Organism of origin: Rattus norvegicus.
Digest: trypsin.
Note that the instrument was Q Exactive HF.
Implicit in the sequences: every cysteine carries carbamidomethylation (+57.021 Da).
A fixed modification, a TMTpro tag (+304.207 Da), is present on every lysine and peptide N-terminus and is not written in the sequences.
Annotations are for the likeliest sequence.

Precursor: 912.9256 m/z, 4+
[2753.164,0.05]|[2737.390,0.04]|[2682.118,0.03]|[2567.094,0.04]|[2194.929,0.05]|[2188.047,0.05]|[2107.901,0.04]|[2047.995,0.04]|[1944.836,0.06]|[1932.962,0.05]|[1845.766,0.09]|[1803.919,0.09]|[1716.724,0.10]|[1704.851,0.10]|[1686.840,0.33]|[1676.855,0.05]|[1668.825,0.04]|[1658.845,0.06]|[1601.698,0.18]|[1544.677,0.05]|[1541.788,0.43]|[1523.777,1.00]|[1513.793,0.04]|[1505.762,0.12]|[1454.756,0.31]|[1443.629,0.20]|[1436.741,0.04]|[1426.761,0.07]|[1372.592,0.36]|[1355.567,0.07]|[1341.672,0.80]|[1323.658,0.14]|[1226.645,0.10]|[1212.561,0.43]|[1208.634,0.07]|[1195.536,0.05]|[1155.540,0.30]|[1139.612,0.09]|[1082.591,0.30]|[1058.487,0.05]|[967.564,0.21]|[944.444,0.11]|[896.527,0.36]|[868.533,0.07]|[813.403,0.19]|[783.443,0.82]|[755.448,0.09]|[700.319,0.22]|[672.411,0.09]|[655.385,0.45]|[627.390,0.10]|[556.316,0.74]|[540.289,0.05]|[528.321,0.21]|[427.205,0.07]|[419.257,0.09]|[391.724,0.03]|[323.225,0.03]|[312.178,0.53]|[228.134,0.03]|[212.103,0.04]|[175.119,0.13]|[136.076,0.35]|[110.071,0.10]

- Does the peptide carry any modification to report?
  The answer is no.

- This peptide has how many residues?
  31 residues in total.

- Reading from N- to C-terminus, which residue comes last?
  Arginine, written R.

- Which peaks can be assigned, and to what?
  y1 +R	175.119
y2 +H	312.178
y3 +D	427.205
y4 +L	540.289
y5 +C	700.319
y6 +L	813.403
y7 +M	944.444
y8 +N	1058.487
y9 +P	1155.540
y10 +G	1212.561
y11 +C	1372.592
y12 +A	1443.629
y13 +T	1544.677
y14 +G	1601.698
y15 +D	1716.724
y16 +E	1845.766
y17 +V	1944.836
y18 +Y	2107.901
y19 +S	2194.929
y23	2567.094
y24 +D	2682.118
y25 +A	2753.164
b2 +GG	419.257
b3 +H	556.316
b4 +V	655.385
b5 +Q	783.443
b6 +L	896.527
b7 +A	967.564
b8 +D	1082.591
b9 +G	1139.612
b10 +S	1226.645
b11 +D	1341.672
b12 +L	1454.756
b13 +S	1541.788
b14 +Y	1704.851
b15 +V	1803.919
b16 +E	1932.962
b17 +D	2047.995
y10-NH3	1195.536
y11-NH3	1355.567
b10-H2O	1208.634
b11-H2O	1323.658
b12-H2O	1436.741
b13-H2O	1523.777
b14-H2O	1686.840
b19-H2O	2188.047
a3	528.321
a4	627.390
a5	755.448
a6	868.533
a12	1426.761
a13	1513.793
a14	1676.855
PN internal	212.103
VQ internal	228.134
Imm-H	110.071
Imm-Y	136.076

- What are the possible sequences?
  #1 GGHVQLADGSDLSYVEDGTACGPNMLCLDHR (confidence 99%)

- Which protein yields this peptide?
  ADAM metallopeptidase domain 11 (Adam11, D4A6U1), residues 600 to 630.

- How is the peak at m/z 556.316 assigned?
  Peak at m/z 556.316, assigned b3: the first 3 residues (GGH), charge 1+.